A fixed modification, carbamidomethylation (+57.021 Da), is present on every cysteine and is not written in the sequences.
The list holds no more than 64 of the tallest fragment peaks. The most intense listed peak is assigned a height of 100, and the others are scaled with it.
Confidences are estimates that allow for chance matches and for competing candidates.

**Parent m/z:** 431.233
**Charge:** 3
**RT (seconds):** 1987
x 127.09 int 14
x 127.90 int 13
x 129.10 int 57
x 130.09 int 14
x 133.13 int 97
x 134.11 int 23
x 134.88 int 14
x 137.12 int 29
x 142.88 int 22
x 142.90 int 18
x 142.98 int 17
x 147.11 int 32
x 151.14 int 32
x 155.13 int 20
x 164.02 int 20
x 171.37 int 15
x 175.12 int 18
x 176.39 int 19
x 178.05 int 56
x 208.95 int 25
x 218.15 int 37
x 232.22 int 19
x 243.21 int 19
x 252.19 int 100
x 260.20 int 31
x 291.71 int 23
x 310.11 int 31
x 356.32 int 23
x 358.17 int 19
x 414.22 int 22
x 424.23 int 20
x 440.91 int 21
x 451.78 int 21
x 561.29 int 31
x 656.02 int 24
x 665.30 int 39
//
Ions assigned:
* 151.14 = y1
* 252.19 = y2
* 424.23 = y4
* 561.29 = b5
* 133.13 = y1-H2O
* 134.11 = y1-NH3
Leading candidate: NEK[Label:2H(4)]GQLGHGDTK[Label:2H(4)]
Est. probability: 55%
Alternatives: other (prob. 45%)

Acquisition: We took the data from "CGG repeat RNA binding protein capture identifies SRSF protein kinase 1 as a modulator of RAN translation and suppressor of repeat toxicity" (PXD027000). Derived from Homo sapiens. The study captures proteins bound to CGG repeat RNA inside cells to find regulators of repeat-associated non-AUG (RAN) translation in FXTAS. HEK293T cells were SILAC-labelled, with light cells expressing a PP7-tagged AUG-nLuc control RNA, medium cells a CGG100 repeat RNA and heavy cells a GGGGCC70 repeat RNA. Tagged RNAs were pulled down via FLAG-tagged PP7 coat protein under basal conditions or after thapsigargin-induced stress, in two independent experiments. Experimental condition: strain: HEK293T; material: cells; extract: FLAG pull-down of PP7-tagged RNA. Cleavage enzyme: trypsin. The instrument in this experiment was Orbitrap Fusion; ions were fragmented by HCD.